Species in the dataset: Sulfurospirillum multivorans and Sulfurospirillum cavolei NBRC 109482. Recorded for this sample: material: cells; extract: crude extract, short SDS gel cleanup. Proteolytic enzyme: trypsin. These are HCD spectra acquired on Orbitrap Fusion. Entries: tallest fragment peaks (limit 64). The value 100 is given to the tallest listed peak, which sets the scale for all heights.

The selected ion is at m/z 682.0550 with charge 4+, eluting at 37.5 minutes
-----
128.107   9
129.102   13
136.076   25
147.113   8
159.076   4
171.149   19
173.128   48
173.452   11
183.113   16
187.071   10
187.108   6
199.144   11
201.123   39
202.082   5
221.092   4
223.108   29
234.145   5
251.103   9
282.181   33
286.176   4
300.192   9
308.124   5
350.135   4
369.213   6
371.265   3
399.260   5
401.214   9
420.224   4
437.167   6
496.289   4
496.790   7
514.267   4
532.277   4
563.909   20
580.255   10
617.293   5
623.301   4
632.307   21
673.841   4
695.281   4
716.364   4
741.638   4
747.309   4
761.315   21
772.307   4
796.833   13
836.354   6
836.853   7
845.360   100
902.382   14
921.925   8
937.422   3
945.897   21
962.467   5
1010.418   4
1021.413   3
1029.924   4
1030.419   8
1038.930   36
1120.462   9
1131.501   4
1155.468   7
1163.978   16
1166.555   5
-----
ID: VTVVSYGESNPAC(cam)TEH(cam)NKDC(cam)WSK [85%]
Calculated monoisotopic mass: 2724.1908 Da
Error: +0.0 ppm
Matched intensity: 84%
Organism: Sulfurospirillum multivorans
Residues whose order the peaks leave open: V1-T2, C13-E15, N17-K18
Labelled peaks: 845.360 (y13^2), 173.128 (a2), 201.123 (b2), 1038.930 (y17^2), 282.181 (b3-H2O), 223.108 (internal SY-CO), 136.076 (Y immonium), 945.897 (y15^2), 761.315 (y11^2), 563.909 (y13^3), 171.149 (internal VV-CO), 183.113 (b2-H2O), 1163.978 (y19^2), 902.382 (y14^2), 796.833 (y12^2), 129.102 (y1-H2O), 199.144 (internal VV), 580.255 (y4), 187.071 (internal GE), 1120.462 (y18^2), 251.103 (internal SY), 300.192 (b3), 1030.419 (y17-NH3^2), 147.113 (y1), 1155.468 (y19-NH3^2), 836.853 (y13-NH3^2), 187.108 (internal VS), 836.354 (y13-H2O^2), 437.167 (internal SYGE), 202.082 (internal SN), 234.145 (y2), 308.124 (internal SYG), 399.260 (b4), 420.224 (y3), 1131.501 (y8), 1010.418 (y16^2), 350.135 (internal YGE), 695.281 (y5), 1029.924 (y17-H2O^2), 221.092 (internal YG), 747.309 (y18^3), 159.076 (internal GE-CO), 286.176 (internal VVS), 371.265 (a4), 937.422 (y7)